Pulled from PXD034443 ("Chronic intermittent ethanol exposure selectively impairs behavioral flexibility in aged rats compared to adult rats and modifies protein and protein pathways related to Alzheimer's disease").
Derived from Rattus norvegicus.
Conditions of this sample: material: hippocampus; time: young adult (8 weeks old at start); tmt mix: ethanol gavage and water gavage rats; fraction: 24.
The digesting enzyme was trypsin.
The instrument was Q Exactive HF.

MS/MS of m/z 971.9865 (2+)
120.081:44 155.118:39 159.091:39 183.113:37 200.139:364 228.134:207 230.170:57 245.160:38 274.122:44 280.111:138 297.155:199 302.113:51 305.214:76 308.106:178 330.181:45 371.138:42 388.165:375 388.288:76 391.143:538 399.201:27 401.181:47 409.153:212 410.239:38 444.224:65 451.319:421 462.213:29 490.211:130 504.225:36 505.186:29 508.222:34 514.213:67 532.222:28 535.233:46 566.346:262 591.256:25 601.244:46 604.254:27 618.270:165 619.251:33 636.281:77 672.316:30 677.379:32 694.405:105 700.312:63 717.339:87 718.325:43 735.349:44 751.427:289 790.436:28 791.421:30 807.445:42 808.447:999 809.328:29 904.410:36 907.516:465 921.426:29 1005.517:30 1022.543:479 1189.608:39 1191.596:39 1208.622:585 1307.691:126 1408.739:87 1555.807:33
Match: NIC[+57.0215]FTVWDVGGQDK[+304.2071] [0.99]
Chemical formula: C80[13C]7H132N20[15N]2O26S
Error: +0.3 ppm
Share of listed intensity explained: 85%
Precursor neutral mass: 1941.958 Da
Identified fragments: 451.32 y1, 566.35 y2, 694.41 y3, 751.43 y4, 808.45 y5, 907.52 y6, 1022.54 y7, 1208.62 y8, 1307.69 y9, 1408.74 y10, 1555.81 y11, 228.13 b2, 388.17 b3, 535.23 b4, 636.28 b5, 735.35 b6, 921.43 b7, 677.38 y3-NH3, 790.44 y5-H2O, 791.42 y5-NH3, 1005.52 y7-NH3, 1191.60 y8-NH3, 371.14 b3-NH3, 618.27 b5-H2O, 619.25 b5-NH3, 717.34 b6-H2O, 718.33 b6-NH3, 904.41 b7-NH3, 200.14 a2, 274.12 int(IC[+57.0215]), 280.11 int(C[+57.0215]F-CO), 302.11 int(WD), 308.11 int(C[+57.0215]F), 391.14 int(C[+57.0215]FT-H2O), 401.18 int(VWD), 409.15 int(C[+57.0215]FT), 508.22 int(C[+57.0215]FTV), 120.08 imm. F, 159.09 imm. W, 305.21 intact tag